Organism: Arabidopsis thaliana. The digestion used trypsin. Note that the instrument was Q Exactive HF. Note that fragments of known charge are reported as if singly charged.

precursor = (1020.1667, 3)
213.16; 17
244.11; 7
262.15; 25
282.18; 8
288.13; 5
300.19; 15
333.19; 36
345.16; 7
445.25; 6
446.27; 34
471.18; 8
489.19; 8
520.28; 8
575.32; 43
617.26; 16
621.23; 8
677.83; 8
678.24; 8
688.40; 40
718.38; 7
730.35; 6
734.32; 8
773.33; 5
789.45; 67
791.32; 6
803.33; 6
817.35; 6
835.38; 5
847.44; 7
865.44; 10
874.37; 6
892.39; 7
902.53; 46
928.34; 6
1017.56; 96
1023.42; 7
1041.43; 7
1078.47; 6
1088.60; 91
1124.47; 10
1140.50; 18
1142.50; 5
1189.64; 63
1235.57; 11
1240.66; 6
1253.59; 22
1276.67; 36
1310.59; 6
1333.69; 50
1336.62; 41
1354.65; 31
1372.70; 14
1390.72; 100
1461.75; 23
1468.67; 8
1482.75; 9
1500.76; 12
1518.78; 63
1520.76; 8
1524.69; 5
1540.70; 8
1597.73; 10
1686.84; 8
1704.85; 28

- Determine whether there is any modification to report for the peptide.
  Yes. Present: carbamidomethylation on C9.

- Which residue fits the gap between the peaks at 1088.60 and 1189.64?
  The gap is 101.04, which matches threonine (T), residue mass 101.05.

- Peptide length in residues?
  Number of residues: 29.

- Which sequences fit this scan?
  LVSYGPTFC[Carbamidomethyl]DITWGAGGSTADLTLEIASR (prob. 0.99)

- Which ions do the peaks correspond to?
  213.16 = b2, 244.11 = int(WG), 262.15 = y2, 282.18 = b3-H2O, 300.19 = b3, 333.19 = y3, 345.16 = int(TWG), 445.25 = b4-H2O, 446.27 = y4, 520.28 = b5, 575.32 = y5, 621.23 = int(PTFC[Carbamidomethyl]D), 688.40 = y6, 718.38 = b7, 734.32 = int(PTFC[Carbamidomethyl]DI), 789.45 = y7, 847.44 = b8-H2O, 865.44 = b8, 902.53 = y8, 1017.56 = y9, 1088.60 = y10, 1140.50 = b10, 1189.64 = y11, 1235.57 = b11-H2O, 1253.59 = b11, 1276.67 = y12, 1333.69 = y13, 1336.62 = b12-H2O, 1372.70 = y14-H2O, 1390.72 = y14, 1461.75 = y15, 1500.76 = y16-H2O, 1518.78 = y16, 1540.70 = b13, 1597.73 = b14, 1686.84 = y17-H2O, 1704.85 = y17